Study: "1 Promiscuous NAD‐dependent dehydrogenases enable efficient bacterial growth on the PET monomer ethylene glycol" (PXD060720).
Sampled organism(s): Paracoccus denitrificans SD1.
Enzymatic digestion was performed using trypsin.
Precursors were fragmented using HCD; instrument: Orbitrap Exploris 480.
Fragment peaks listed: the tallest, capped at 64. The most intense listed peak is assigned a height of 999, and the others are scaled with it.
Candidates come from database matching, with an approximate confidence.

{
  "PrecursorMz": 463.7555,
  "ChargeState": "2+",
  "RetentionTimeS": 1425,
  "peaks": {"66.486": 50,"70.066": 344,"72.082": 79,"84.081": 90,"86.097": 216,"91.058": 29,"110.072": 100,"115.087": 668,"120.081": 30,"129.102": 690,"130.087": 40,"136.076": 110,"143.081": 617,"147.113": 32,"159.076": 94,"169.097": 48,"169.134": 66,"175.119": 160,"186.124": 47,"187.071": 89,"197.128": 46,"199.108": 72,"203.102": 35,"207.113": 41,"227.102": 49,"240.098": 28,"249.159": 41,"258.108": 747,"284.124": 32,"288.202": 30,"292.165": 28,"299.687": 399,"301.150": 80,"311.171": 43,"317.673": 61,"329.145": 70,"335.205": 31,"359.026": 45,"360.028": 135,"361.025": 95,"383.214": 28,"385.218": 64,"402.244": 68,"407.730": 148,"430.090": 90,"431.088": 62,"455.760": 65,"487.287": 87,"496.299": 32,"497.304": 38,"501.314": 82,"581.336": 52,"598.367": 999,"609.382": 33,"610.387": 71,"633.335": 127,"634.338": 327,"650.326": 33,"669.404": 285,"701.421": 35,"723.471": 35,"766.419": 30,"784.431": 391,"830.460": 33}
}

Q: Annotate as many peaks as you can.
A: 175.119 = y1, 288.202 = y2, 402.244 = y3, 501.314 = y4, 598.367 = y5, 299.687 = y5^2, 669.404 = y6, 335.205 = y6^2, 784.431 = y7, 143.081 = b2, 258.108 = b3, 329.145 = b4, 385.218 = y3-NH3, 581.336 = y5-NH3, 766.419 = y7-H2O, 240.098 = b3-H2O, 115.087 = a2, 301.150 = a4, 159.076 = internal-AD-CO, 169.097 = internal-AP, 169.134 = internal-PV-CO, 187.071 = internal-AD, 197.128 = internal-PV, 284.124 = internal-DAP, 311.171 = internal-PVN, 70.066 = immonium P, 72.082 = immonium V, 86.097 = immonium L/I

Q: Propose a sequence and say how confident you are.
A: {"AADAPVNIR": 0.99}

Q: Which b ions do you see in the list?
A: b2, b3 and b4.

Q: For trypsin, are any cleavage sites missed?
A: Zero.

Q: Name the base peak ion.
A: The peak at m/z 598.367 is y5: the last 5 residues (PVNIR), charge 1+.